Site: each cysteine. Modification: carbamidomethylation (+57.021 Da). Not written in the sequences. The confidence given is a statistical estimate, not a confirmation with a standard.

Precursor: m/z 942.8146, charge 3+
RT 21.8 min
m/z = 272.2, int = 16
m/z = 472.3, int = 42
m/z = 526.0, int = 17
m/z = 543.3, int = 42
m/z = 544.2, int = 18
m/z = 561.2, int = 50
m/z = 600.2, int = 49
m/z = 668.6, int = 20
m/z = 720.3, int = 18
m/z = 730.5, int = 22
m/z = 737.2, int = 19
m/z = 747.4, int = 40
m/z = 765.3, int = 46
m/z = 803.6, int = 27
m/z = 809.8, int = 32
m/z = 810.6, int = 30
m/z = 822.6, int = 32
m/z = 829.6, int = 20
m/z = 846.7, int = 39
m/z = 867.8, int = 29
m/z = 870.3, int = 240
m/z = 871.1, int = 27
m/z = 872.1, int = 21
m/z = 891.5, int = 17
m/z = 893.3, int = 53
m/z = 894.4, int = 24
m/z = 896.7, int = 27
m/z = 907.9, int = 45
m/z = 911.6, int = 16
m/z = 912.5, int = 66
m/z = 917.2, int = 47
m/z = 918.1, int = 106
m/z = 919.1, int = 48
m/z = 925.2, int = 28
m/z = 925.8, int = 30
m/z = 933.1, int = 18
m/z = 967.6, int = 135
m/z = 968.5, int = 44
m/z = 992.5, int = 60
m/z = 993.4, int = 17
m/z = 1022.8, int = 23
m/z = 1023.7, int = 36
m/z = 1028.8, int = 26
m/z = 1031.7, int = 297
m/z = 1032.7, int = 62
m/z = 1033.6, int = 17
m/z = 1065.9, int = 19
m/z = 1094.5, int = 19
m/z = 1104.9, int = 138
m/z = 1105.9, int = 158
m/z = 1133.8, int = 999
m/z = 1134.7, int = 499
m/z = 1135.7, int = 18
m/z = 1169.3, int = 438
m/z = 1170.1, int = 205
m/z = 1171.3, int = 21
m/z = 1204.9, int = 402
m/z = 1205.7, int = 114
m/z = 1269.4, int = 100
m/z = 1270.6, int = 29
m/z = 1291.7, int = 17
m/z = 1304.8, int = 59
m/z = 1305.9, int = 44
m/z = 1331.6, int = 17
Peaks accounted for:
472.3	b5-H2O
543.3	b6-H2O
544.2	b6-H2O isotope
561.2	b6
600.2	b7-H2O
747.4	b8-H2O
765.3	b8
822.6	y7
870.3	y25 3+
893.3	b9
894.4	b9 isotope
918.1	y17 2+
967.6	y18 2+
992.5	b10
993.4	b10 isotope
1031.7	y19 2+
1104.9	y20 2+
1133.8	y21 2+
1169.3	y22 2+
1204.9	y23 2+
1269.4	y24 2+
1304.8	y25 2+
Candidates, best first: {"SMAEAAGFQVTDLGIDVAIDTFVEKAK": "near certain, 99%"}
Elemental formula: C125H200N30O42S | Calculated monoisotopic mass: 2825.4157 Da | Mass error: +2.2 ppm | Bonds covered: 10 of 26 | Measured neutral mass: 2825.422 Da

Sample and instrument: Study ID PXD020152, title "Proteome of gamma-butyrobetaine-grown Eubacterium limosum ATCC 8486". The sample originates from Eubacterium limosum. Proteome of Eubacterium limosum grown on gamma-butyrobetaine to identify enzymes for its demethylation. Four biological replicate cultures were analyzed; comparison to lactate-grown cells comes from earlier datasets. Cells lysed (RIPA, urea/thiourea), TCA precipitated, reduced, alkylated, trypsin digested; online 2D LC (high-pH C18 in 8 fractions, then low-pH C18) on Orbitrap Fusion, data-dependent MS/MS. Sample details: strain: ATCC 8486; genome: CP019962.1; material: cells; treatment: gamma-butyrobetaine as growth substrate; dose: 50 mM; medium: defined anaerobic low salt medium. Protease used: trypsin. The mass spectrometer was Orbitrap Fusion. Fragments were measured at unit resolution, so match them within 0.5 m/z.